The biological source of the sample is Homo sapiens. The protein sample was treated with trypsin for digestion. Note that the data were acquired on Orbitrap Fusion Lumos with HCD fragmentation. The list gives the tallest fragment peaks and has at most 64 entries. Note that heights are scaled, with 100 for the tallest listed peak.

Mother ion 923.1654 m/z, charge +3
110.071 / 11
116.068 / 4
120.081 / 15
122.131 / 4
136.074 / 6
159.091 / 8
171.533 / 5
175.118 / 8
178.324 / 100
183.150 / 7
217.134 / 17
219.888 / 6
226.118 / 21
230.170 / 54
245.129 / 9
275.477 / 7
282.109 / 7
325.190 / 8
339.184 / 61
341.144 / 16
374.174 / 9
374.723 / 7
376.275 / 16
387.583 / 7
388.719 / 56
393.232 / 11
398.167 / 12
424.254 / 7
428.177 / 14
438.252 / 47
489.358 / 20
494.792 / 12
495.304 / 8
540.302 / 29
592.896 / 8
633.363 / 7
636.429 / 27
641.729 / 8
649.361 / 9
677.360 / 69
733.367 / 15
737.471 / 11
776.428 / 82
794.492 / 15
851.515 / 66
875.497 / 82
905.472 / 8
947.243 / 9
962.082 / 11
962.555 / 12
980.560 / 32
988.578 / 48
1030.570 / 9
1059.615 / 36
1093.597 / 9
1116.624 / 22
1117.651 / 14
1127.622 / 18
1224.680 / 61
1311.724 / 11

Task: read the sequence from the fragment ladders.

Converting the precursor at m/z 923.1654 (3+) to neutral mass gives 2766.474 Da.

y ladder from the C-terminus, baseline water + proton = 19.018:
y2 489.358: +470.340 = possibly K(+229.16) + L/I (order not shown)
y3 636.429: +147.071 = F
y4 737.471: +101.042 = T
y5 794.492: +57.021 = G
y6 851.515: +57.023 = G
y7 980.560: +129.045 = E
y8 1127.622: +147.062 = F
y9 1224.680: +97.058 = P
y10 1311.724: +87.044 = S
How far from the last y ion to MH+? 1455.76 = a stretch of undetermined residues

b ions, from the N-terminus, starting at a proton (1.007):
b1 393.232: +392.225 = Y with the terminal +229.16
b2 540.302: +147.070 = F
b3 677.360: +137.058 = H
b4 776.428: +99.068 = V
b5 875.497: +99.069 = V
b6 988.578: +113.081 = L/I
b7 1059.615: +71.037 = A
b8 1116.624: +57.009 = G

Across the two ladders, b 1116.624 to the complement of y 1311.724: 340.14 = a stretch of undetermined residues

So far the sequence reads (+229.16)-YFHVVLAG(340.14 Da)SPFEGGTF(470.340 Da), with masses in place of the unread parts. L = Leu or Ile.

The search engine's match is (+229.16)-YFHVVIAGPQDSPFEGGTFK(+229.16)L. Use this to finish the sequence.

- PQD: calculated 340.138, observed 340.14
- K(+229.16)L: calculated 470.342, observed 470.340
Peptide mass: 2766.479 Da (calculated).

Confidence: 0.99
Assigned peaks: {"y2": 489.358, "y3": 636.429, "y4": 737.471, "y5": 794.492, "y6": 851.515, "y7": 980.560, "y8": 1127.622, "y9": 1224.680, "y10": 1311.724, "b1": 393.232, "b2": 540.302, "b3": 677.360, "b3²⁺": 339.184, "b4": 776.428, "b4²⁺": 388.719, "b5": 875.497, "b5²⁺": 438.252, "b6": 988.578, "b6²⁺": 494.792, "b7": 1059.615, "b8": 1116.624, "y7-H2O": 962.555, "a3": 649.361, "int PF-CO": 217.134, "int PQ": 226.118, "int PF": 245.129, "int PQD": 341.144, "int GPQD": 398.167, "int PQDS": 428.177, "immonium H": 110.071, "immonium F": 120.081, "immonium Y": 136.074, "cleaved tag": 230.170}